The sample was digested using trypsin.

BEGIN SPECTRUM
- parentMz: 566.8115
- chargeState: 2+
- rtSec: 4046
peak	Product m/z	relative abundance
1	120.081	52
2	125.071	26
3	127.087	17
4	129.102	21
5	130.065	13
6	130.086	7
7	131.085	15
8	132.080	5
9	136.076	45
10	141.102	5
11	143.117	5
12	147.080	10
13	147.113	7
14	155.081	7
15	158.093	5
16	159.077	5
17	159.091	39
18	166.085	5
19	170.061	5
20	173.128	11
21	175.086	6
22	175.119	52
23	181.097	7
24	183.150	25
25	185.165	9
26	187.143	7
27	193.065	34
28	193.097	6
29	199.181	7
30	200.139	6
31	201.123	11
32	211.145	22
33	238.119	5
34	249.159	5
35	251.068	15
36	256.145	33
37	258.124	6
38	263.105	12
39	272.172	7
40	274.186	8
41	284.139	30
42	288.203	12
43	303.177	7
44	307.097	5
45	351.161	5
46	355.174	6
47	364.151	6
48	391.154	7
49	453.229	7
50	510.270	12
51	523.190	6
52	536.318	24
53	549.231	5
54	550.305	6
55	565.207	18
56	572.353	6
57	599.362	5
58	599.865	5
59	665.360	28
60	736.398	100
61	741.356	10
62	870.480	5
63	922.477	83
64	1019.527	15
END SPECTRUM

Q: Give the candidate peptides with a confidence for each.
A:
#1 LPWAEYVVR, secure

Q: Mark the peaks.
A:
y1	175.119
y2	274.186
y4	536.318
y5	665.360
y6	736.398
y7	922.477
y8	1019.527
y8 2+	510.270
b2	211.145
y1-NH3	158.093
y7-NH3 2+	453.229
a2	183.150
internal PW-CO	256.145
internal WA	258.124
internal PW	284.139
internal PWA	355.174
internal AEY	364.151
imm. Y	136.076
imm. W	159.091

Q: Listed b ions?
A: b2.

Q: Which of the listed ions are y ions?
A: y1, y2, y4, y5, y6, y7 and y8.

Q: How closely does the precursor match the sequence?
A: The calculated m/z comes out at 566.8111, for an error of +0.7 ppm.

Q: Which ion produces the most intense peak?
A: For m/z 736.398, the assignment is y6: the last 6 residues (AEYVVR), charge 1+.